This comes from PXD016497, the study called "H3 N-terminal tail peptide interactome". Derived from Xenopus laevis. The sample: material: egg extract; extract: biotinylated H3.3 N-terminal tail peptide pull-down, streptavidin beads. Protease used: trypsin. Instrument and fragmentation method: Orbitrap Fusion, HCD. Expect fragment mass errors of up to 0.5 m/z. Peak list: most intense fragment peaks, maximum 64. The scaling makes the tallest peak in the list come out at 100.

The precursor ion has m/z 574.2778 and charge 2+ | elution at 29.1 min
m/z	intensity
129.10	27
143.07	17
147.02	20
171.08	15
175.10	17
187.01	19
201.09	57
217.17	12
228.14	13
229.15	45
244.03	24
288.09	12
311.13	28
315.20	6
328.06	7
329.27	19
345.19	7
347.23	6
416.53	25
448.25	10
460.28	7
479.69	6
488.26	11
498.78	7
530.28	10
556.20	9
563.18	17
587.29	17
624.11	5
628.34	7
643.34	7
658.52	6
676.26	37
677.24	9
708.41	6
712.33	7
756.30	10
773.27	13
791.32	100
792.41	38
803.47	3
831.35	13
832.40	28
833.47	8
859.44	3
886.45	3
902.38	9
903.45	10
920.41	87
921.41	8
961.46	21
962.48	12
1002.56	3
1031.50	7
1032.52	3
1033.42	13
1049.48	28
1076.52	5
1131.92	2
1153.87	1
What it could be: {"ADGIDIDTEAK": "99%"}
Modified residues: none; Molecular formula: C47H78N12O21; Calculated monoisotopic mass: 1146.5404 Da; Error: +0.5 ppm; Backbone bonds with an ion: 9 of 10; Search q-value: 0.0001; Residues the ladder does not order: E9-A10
Fragment assignments: 129.10: y1-H2O, 147.02: y1, 187.01: b2, 201.09: y2-NH3, 244.03: b3, 347.23: y3, 448.25: y4, 563.18: y5, 676.26: y6, 677.24: y6 isotope, 773.27: y7-H2O or a8, 791.32: y7, 792.41: y7 isotope, 886.45: y8-H2O, 902.38: a9, 961.46: y9, 962.48: y9 isotope, 1076.52: y10